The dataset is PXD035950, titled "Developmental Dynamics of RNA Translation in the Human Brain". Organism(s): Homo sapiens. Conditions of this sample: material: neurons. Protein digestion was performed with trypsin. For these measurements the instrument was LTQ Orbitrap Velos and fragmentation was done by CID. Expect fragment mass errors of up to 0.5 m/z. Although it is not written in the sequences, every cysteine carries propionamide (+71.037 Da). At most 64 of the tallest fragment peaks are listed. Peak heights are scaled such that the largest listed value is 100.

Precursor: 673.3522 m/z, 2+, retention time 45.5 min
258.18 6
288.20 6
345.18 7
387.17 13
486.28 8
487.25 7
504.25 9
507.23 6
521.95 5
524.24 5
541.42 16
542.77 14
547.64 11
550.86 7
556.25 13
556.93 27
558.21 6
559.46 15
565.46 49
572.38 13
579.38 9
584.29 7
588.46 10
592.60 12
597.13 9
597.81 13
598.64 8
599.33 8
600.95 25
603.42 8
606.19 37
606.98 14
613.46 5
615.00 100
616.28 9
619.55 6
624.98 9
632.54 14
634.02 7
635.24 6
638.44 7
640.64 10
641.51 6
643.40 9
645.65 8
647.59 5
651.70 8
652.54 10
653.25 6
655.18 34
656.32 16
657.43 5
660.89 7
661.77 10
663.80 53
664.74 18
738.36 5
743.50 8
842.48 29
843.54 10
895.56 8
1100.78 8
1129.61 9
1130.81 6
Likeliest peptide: TKEQANAVSEAVV
ID confidence: 99%
Competing matches: none close
Mods: none | Bond coverage: 6 of 12 | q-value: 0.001 | Source protein: Gamma-synuclein (SNCG, O76070) | Position in protein: 59-71 | Protein's organism: Homo sapiens | Neutral mass: 1344.690 Da
Peak assignments:
y3+ 288.20
y5-H2O+ 486.28
y5+ 504.25
b5-NH3+ 541.42
b5+ 558.21
b11++ 565.46
y6+ 603.42
b12++ 615.00
b7+ 743.50
b8+ 842.48
b8+ iso1 843.54
b11+ 1129.61